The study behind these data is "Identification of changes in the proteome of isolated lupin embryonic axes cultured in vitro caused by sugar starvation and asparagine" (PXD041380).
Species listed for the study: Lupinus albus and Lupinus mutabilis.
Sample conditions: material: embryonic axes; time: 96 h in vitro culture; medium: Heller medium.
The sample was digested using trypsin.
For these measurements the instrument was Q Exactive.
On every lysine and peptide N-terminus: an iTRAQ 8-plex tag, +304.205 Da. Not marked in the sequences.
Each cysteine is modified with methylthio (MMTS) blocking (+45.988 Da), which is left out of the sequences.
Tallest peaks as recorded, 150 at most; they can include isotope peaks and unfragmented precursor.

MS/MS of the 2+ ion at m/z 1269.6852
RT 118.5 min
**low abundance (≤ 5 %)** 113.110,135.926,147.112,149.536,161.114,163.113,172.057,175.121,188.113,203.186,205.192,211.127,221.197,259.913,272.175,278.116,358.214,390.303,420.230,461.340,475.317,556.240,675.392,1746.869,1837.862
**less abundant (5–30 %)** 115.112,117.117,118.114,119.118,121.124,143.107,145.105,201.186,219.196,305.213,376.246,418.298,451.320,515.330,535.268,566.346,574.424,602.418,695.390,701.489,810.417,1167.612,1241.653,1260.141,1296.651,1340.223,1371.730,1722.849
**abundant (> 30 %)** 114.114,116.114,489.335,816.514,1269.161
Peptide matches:
1) LAIVDPASGDQPLFN[Deamidated]EDK, probability 99%
Calculated monoisotopic mass: 2537.3475 Da
Residues the ladder does not order: P6-Q11, P12-F14
Fragment matches: 816.51 [b5] | 114.11 [reporter ion] | 116.11 [reporter ion] | 489.34 [b2] | 418.30 [b1] | 1722.85 [y13] | 451.32 [y1] | 602.42 [b3] | 115.11 [reporter ion] | 695.39 [y3] | 701.49 [b4] | 1167.61 [y7] | 810.42 [y4] | 119.12 [reporter ion] | 305.21 [tag ion] | 117.12 [reporter ion] | 1371.73 [b11] | 566.35 [y2] | 118.11 [reporter ion] | 574.42 [a3] | 1837.86 [y14] | 390.30 [a1] | 113.11 [reporter ion] | 556.24 [int PASGDQ] | 461.34 [a2] | 358.21 [int PLF]